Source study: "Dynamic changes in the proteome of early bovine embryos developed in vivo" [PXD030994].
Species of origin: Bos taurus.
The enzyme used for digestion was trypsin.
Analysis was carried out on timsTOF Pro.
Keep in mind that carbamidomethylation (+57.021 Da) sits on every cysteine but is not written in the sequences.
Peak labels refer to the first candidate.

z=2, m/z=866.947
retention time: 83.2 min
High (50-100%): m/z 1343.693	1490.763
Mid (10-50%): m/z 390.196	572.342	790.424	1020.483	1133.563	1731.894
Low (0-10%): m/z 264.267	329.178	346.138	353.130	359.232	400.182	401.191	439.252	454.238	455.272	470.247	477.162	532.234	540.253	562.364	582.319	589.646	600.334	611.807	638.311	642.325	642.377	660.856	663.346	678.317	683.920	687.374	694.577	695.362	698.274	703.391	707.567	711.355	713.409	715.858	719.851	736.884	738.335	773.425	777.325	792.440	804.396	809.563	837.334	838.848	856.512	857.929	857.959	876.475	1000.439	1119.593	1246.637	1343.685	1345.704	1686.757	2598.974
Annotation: y6 = 703.391, y7 +S = 790.424, y9 +DD = 1020.483, y10 +L = 1133.563, y11 +I = 1246.637, y12 +P = 1343.693, y13 +F = 1490.763, b3 +IEF = 390.196, b5 +PI = 600.334, b6 +L = 713.409, y12-18^2 = 663.346, y13-18^2 = 736.884, b5-18 = 582.319, a5 = 572.342, precursor-18^2 = 857.929, int PILD = 439.252
Likeliest peptide: IEFPILDDSSELQVK [0.99]
Modifications: none
Explained intensity: 56%
Backbone bonds with an ion: 7 of 14
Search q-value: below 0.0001
Organism: Bos taurus
Order not shown by the fragments: I1-E2, S10-K15